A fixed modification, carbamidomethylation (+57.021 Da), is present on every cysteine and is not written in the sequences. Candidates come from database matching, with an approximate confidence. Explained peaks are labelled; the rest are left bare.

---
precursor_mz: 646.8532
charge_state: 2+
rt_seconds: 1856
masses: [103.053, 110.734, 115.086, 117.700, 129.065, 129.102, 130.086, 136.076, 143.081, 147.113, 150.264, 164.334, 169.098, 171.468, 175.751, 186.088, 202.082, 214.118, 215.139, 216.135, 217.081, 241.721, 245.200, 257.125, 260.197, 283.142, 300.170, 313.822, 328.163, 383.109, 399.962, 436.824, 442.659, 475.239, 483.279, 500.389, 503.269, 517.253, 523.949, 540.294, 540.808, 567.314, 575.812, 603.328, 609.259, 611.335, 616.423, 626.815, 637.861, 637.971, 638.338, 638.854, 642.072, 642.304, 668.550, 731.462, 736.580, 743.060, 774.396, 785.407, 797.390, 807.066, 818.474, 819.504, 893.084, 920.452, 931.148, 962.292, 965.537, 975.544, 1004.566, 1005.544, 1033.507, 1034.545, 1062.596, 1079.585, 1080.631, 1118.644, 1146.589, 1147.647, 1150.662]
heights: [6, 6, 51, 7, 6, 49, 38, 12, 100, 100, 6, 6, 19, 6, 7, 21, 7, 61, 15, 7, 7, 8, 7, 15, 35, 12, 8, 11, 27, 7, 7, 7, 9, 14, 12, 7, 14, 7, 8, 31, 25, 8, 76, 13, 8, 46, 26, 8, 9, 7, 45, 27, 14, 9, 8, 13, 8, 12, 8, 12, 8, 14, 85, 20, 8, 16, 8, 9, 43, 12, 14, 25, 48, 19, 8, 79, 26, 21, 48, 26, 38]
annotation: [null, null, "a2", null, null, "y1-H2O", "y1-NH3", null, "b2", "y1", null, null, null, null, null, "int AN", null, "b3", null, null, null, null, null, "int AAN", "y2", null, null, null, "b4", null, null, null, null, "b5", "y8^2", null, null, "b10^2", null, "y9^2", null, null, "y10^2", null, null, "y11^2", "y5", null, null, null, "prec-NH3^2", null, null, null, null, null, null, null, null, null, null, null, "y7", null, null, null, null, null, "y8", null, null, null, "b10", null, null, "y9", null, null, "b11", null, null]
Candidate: AAANFSDRSLLK
Est. probability: 0.99
Modifications: none
Precursor mass error: +2.6 ppm
Intensity explained: 61%
Bonds covered: 8 of 11
Protein match: CCR4-NOT transcription complex subunit 1 (CNOT1, A5YKK6)
Residues: 1182-1193
Protein's organism: Homo sapiens
Precursor neutral mass: 1291.692 Da

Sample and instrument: The specimen is from Homo sapiens. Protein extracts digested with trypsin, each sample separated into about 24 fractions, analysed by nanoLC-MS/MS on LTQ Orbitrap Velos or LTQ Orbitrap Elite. Proteolysis: trypsin. Acquired with HCD fragmentation.